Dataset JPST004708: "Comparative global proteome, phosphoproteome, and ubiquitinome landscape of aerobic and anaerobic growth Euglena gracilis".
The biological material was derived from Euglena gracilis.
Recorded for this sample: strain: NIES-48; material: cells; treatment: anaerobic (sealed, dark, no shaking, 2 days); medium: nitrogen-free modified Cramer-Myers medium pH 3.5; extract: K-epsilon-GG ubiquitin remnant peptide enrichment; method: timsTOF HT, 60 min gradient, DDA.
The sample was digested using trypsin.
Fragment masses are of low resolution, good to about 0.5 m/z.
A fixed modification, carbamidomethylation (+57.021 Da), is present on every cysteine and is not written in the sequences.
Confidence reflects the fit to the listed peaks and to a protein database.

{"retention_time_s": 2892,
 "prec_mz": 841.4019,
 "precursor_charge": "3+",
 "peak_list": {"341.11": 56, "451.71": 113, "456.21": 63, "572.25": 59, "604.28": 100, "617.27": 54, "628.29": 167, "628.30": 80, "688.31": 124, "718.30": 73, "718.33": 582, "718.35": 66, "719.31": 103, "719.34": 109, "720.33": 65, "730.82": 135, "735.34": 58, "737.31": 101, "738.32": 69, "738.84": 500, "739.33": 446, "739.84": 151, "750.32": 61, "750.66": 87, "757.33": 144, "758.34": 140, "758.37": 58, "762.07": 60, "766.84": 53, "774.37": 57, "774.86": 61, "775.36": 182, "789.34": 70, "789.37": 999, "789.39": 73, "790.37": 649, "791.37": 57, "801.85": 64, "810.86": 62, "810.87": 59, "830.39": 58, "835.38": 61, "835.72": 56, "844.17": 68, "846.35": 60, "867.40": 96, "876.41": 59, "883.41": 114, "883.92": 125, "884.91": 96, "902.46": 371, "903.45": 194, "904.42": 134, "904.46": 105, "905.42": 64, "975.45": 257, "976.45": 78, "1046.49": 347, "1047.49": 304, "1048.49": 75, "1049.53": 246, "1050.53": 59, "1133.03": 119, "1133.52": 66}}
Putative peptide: GLSPCLEFAAPENSFIANDNTVR 99%
Precursor mass error: -2.7 ppm | Backbone bonds with an ion: 11 of 22 | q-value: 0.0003 | Source protein: Ribulose bisphosphate carboxylase small subunit, chloroplastic (RBCS, P16881) | Neutral mass: 2521.184 Da | Residues whose order the peaks leave open: G1-S3, P4-L6, F8-A9, E12-S14, D19-R23
Annotation: y5 at 604.28; y6 at 718.33; y7 at 789.37; y8 at 902.46; y8^2 at 451.71; y9 at 1049.53; y13^2 at 738.84; y14^2 at 774.37; y16^2 at 883.92; y20^2 at 1133.03; b6 at 628.29; b7 at 757.33; b9 at 975.45; b10 at 1046.49; b11^2 at 572.25; b14^2 at 737.31; b15^2 at 810.86; b16^2 at 867.40; a8 at 876.41; y8 iso1 at 903.45; b9 iso1 at 976.45; y9 iso1 at 1050.53